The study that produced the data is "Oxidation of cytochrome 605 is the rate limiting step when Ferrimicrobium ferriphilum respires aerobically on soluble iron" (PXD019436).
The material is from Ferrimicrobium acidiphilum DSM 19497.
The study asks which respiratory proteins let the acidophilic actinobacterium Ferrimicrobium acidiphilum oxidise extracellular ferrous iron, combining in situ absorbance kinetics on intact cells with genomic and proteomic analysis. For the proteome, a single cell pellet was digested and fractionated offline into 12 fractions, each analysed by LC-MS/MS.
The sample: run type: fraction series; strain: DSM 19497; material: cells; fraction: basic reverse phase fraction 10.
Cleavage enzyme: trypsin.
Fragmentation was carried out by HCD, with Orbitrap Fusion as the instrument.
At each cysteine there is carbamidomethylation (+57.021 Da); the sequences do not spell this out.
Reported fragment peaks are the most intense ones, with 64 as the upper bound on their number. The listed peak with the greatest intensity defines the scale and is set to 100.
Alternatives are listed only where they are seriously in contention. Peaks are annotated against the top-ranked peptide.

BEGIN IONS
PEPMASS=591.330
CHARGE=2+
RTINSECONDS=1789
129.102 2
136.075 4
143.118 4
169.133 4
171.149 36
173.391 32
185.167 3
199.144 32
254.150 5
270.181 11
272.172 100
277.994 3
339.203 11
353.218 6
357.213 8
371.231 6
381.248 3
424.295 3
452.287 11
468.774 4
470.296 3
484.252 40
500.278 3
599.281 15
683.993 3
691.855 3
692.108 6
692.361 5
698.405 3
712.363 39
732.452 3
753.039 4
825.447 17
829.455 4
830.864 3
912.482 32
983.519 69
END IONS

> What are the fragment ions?
m/z 272.172: y2
m/z 484.252: y4
m/z 599.281: y5
m/z 712.363: y6
m/z 825.447: y7
m/z 912.482: y8
m/z 983.519: y9
m/z 199.144: b2
m/z 270.181: b3
m/z 357.213: b4
m/z 470.296: b5
m/z 698.405: b7
m/z 339.203: b4-18
m/z 452.287: b5-18
m/z 171.149: a2
m/z 371.231: VASI internal

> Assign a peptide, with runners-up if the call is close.
VVASILDPDPR
Est. probability: 99%

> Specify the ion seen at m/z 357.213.
It is b4 at m/z 357.213: the first 4 residues (VVAS), charge 1+.

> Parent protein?
Riboflavin biosynthesis protein RibD (ribD2, A0A0D8FST3), residues 96 to 106.

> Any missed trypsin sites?
The peptide contains none.

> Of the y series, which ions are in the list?
y2, y4, y5, y6, y7, y8 and y9.